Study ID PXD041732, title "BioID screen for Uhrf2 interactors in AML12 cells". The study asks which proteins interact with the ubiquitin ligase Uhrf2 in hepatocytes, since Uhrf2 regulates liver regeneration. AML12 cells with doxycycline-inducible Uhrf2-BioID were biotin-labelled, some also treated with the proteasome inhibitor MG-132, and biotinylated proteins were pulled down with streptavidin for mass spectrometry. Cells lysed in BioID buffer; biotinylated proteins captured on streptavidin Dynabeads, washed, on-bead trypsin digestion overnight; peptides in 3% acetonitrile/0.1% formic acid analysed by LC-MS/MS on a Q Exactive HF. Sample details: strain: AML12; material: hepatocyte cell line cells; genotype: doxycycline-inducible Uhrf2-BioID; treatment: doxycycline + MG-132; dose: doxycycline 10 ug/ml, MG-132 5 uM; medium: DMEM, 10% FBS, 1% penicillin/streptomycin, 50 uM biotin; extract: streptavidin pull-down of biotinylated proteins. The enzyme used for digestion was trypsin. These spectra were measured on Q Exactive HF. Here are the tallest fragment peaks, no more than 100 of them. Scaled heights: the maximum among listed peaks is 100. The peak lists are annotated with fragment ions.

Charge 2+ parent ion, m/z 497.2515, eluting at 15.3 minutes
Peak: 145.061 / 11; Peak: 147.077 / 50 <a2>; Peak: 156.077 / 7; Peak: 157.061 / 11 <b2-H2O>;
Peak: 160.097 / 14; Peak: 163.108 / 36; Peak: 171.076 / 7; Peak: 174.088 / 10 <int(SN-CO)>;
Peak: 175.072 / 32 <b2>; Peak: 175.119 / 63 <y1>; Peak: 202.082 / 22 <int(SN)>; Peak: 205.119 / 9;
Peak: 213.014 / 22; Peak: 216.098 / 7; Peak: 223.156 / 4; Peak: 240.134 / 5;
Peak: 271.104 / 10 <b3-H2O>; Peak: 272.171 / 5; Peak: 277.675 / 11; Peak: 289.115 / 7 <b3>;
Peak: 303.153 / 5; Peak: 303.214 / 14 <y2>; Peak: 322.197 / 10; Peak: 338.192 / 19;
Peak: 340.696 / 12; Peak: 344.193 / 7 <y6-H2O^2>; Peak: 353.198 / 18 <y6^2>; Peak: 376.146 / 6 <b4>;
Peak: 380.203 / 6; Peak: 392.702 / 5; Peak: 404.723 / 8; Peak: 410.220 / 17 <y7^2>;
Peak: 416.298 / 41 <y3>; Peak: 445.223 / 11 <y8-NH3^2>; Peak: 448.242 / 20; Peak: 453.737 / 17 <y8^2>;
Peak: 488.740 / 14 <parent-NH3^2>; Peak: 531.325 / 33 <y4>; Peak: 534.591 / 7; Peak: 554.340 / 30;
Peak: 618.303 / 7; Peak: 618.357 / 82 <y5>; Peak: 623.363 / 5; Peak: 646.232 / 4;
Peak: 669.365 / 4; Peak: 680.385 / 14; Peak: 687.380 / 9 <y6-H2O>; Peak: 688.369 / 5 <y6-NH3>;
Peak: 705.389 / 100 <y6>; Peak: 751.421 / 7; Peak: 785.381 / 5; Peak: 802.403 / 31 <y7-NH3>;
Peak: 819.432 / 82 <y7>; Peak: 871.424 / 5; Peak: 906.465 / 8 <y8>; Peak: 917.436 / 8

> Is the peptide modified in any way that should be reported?
No reportable modification.

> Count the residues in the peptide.
Its length is 9 residues.

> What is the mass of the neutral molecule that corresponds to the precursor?
Neutral mass = 2 × (m/z − 1.00728) = 992.488 Da.

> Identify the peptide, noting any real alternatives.
SSNSSDLKR (very high)

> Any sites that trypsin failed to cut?
Missed sites: 1, after K8.

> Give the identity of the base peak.
The peak at m/z 705.389 is the ion y6, which here means the last 6 residues (SSDLKR), charge 1+.

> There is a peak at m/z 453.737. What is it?
The ion y8^2 accounts for m/z 453.737: the last 8 residues (SNSSDLKR), charge 2+.

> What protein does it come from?
Zinc finger X-chromosomal protein (Zfx, P17012), residues 636 to 644 (not unique: other genes encoding it, 2).